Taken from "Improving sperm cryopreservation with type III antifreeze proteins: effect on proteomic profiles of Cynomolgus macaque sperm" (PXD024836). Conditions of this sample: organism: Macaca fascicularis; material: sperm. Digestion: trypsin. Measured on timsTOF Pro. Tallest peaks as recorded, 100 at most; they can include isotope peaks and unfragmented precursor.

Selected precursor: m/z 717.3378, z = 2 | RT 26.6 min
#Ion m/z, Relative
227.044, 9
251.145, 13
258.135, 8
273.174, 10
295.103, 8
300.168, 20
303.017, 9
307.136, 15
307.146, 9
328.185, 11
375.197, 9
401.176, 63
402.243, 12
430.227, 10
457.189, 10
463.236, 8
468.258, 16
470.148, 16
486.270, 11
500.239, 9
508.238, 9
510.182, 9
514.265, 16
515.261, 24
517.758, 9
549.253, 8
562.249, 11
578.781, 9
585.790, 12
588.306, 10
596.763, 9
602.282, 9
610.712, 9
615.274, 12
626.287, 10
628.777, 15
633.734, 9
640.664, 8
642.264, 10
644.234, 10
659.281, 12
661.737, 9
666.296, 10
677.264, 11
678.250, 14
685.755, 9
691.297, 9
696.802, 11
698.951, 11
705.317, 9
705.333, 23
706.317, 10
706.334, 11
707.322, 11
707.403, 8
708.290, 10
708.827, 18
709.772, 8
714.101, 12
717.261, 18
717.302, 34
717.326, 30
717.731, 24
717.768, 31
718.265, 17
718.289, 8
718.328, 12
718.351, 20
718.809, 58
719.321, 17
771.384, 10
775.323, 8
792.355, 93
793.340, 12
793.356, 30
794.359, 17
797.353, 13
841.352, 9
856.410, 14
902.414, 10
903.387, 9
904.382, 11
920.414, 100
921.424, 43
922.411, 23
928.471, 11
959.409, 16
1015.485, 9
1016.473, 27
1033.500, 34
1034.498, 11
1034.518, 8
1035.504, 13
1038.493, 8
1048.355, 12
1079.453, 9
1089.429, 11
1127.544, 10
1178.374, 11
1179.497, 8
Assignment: VDWLQSQNGVC[+57.0215]K
Conf.: very strong
Elemental formula: C61H96N18O20S; Error: -11.0 ppm; Intensity explained: 38%; Backbone bonds with an ion: 6 of 11; Stretches of unproven order: V1-W3, Q7-N8, G9-V10, C11-K12
Fragment annotation: [(307.15, "y2"), (463.24, "y4"), (705.33, "y6"), (792.36, "y7"), (920.41, "y8"), (1033.50, "y9"), (401.18, "b3"), (514.27, "b4"), (1127.54, "b10"), (775.32, "y7-NH3"), (902.41, "y8-H2O"), (903.39, "y8-NH3"), (1015.49, "y9-H2O"), (1016.47, "y9-NH3"), (486.27, "a4"), (708.83, "precursor-NH3++"), (515.26, "int. WLQS"), (706.33, "y6 iso1"), (793.36, "y7 iso1"), (794.36, "y7 iso2"), (921.42, "y8 iso1"), (1034.50, "y9 iso1"), (1035.50, "y9 iso2")]